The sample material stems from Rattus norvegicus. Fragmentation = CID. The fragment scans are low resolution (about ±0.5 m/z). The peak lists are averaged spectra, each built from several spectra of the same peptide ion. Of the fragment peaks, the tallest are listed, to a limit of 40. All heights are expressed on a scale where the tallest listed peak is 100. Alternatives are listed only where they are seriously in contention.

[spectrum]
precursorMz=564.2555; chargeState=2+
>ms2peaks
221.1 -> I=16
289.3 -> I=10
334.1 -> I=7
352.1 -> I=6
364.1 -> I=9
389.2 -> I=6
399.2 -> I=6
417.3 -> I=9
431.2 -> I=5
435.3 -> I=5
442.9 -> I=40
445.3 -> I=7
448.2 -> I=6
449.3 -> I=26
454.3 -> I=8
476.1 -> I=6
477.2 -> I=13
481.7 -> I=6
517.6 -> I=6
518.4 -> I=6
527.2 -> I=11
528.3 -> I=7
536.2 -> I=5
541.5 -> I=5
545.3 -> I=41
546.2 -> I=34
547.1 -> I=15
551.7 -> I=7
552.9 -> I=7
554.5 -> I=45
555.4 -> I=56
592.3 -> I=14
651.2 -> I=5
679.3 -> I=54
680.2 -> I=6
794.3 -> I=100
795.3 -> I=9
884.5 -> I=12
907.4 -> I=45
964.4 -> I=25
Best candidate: YGLDSDLNCK (99%)
Modified residues: none
Theoretical neutral mass: 1126.4965 Da
Stretches of unproven order: N8-K10
Matched peaks: b2 = 221.1, b3 = 334.1, y3 = 364.1, b4-18 = 431.2, y8-18^2 = 445.3, b4 = 449.3, y8^2 = 454.3, y4 = 477.2, b5 = 536.2, parent-18^2 = 555.4, y5 = 592.3, b6 = 651.2, y6 = 679.3, y6+i = 680.2, y7 = 794.3, y7+i = 795.3, y8 = 907.4, y9 = 964.4